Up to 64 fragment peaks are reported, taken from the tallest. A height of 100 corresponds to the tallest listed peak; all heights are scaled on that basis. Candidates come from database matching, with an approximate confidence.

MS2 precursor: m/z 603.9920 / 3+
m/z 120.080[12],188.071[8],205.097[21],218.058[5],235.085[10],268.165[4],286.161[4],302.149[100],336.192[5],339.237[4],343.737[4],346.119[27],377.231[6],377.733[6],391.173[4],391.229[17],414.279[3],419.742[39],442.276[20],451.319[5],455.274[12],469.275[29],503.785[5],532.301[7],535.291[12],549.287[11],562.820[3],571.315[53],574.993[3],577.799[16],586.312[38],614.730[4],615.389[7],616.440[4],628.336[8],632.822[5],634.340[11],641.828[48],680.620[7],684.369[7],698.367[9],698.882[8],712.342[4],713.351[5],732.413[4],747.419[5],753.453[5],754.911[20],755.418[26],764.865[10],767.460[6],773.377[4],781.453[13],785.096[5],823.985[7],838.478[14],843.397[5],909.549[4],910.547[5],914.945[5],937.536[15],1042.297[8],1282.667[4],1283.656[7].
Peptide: [TMTpro]-HEPIGVC[Carbamidomethyl]GQIIPW
How sure: very high, 99%
Alternative assignments: -
Molecular formula: C77[13C]7H129N19[15N]2O21S | Monoisotopic mass: 1808.9568 Da | Bond coverage: 11 of 12 | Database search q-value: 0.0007 | Observed mass: 1808.954 Da | Order not shown by the fragments: P3-I4
What each peak is: 205.10 (y1), 218.06 (internal C[Carbamidomethyl]G), 268.17 (internal PIG), 286.16 (b2++), 302.15 (y2), 346.12 (internal C[Carbamidomethyl]GQ), 391.23 (b4++), 414.28 (a1), 419.74 (b5++), 442.28 (b1), 469.28 (b6++), 549.29 (b7++), 571.32 (b2), 577.80 (b8++), 632.82 (b9-H2O++), 641.83 (b9++), 698.37 (b10++), 753.45 (a4), 754.91 (b11++), 755.42 (b11++ iso1), 781.45 (b4), 838.48 (b5), 909.55 (a6), 937.54 (b6), 1282.67 (b9)

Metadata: This one is from Homo sapiens. Sample conditions: run type: fraction series; material: spinal cord tissue; extract: high-pH reversed-phase peptide fraction; fraction: 86. Proteins were proteolysed with trypsin. Fragment spectra were generated by HCD and measured on Orbitrap Astral.